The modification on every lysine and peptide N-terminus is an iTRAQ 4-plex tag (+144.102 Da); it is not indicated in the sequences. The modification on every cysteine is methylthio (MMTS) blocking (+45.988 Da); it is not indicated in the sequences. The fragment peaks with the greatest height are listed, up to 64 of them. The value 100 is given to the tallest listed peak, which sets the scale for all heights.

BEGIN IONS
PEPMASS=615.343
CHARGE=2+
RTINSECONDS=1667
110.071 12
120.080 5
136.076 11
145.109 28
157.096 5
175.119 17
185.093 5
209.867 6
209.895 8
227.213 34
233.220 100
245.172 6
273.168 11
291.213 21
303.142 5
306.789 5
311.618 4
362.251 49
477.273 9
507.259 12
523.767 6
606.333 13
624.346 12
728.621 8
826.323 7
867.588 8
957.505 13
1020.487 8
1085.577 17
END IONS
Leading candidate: QYAVFDAK (99%)
PTMs: only the fixed ones | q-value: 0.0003 | Measured neutral mass: 1228.671 Da | Residues whose order the peaks leave open: Y2-A3
Fragment matches:
291.213 y1+
362.251 y2+
477.273 y3+
624.346 y4+
957.505 y7+
273.168 b1+
507.259 b3+
606.333 b4+
245.172 a1+
120.080 imm. F
136.076 imm. Y
145.109 whole tag

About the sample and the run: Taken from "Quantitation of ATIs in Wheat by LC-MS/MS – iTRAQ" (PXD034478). Organisms in this study: Triticum aestivum and Triticum turgidum subsp. durum. Conditions of this sample: material: wholemeal flour (grain); extract: total extractable protein (50% 1-propanol, Tris-HCl, DTT), tryptic peptides; itraq mix: control cultivar (114, 116) and ATI-silenced line (115, 117). The peptides come from proteins digested with trypsin. The peptides were measured on Q Exactive HF.